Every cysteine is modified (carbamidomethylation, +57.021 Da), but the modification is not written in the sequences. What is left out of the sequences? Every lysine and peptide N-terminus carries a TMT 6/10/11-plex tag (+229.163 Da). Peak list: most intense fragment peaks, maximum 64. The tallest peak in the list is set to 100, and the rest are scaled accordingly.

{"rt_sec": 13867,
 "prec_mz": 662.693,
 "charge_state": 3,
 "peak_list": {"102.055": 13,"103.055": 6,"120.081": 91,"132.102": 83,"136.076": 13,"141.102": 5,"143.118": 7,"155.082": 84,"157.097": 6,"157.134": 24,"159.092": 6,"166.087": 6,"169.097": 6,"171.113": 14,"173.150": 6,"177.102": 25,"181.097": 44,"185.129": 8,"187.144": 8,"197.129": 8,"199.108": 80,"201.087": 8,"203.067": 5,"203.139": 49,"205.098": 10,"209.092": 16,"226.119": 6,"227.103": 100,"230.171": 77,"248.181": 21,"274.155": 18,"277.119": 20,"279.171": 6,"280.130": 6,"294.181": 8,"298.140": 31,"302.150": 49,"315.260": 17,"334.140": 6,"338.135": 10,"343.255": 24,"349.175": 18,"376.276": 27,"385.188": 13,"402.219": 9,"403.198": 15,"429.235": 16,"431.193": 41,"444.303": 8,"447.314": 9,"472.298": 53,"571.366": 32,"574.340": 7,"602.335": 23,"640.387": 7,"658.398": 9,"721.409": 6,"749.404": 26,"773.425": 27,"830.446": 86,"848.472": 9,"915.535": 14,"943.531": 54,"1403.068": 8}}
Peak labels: y1 +L (132.102) | y2 +A (203.139) | y4 +PE (429.235) | b1 +I (343.255) | b2 +E (472.298) | b3 +V (571.366) | b4 +S (658.398) | b5 +D (773.425) | b6 +G (830.446) | b7 +I (943.531) | y2-H2O (185.129) | b4-H2O (640.387) | a1 (315.260) | a2 (444.303) | a7 (915.535) | int. APG (226.119) | int. PEA-H2O (280.130) | int. PEA (298.140) | int. PGF (302.150) | int. GFE (334.140) | int. PGFE (431.193) | E immonium (102.055) | F immonium (120.081) | whole tag (230.171)
Suggested sequence: IEVSDGIIAPGFEPEAL
Probability: 0.99
Runners-up: nothing close
Mods: only the fixed ones; Explained intensity: 52%; Backbone bonds with an ion: 10 of 16; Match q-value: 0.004; Organism: Emiliania huxleyi; Termini: one end was not made by the enzyme

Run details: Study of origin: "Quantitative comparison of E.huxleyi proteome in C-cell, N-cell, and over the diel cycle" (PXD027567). Origin (species): Emiliania huxleyi. Proteins were proteolysed with trypsin. Acquired on Q Exactive HF with HCD.